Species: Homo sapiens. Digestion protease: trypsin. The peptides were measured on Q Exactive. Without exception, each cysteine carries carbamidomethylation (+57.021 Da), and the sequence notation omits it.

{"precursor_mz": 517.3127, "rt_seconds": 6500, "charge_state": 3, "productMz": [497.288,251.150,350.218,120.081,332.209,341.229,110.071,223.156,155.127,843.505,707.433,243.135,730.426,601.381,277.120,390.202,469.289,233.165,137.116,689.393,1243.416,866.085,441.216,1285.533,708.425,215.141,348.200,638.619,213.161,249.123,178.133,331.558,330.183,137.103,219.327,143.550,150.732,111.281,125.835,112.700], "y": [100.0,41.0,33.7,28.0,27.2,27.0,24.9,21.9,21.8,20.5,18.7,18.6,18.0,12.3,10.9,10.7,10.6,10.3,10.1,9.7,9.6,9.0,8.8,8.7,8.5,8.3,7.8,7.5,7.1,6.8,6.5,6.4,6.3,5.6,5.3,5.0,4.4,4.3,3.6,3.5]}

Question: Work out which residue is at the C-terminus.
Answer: Lysine [K].

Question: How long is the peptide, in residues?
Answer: Number of residues: 13.

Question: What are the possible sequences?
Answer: HLVFPLLEFLSVK(+8.01) [very strong, 99%]

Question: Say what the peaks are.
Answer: b4 497.29; b2 251.15; b3 350.22; Imm-F 120.08; b3-H2O 332.21; y3 341.23; Imm-H 110.07; a2 223.16; y1 155.13; y7 843.51; b6 707.43; int. LE 243.14; y6 730.43; y5 601.38; int. EF 277.12; int. LEF 390.20; a4 469.29; y1-H2O 137.12; b12-H2O(2+) 689.39; int. LE-CO 215.14; int. LV 213.16; int. EF-CO 249.12

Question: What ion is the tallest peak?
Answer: m/z 497.288 represents b4, namely the first 4 residues (HLVF), charge 1+.

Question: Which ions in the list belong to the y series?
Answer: y1, y3, y5, y6 and y7.

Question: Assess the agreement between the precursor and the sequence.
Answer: Computed m/z 517.3126, giving +0.2 ppm error.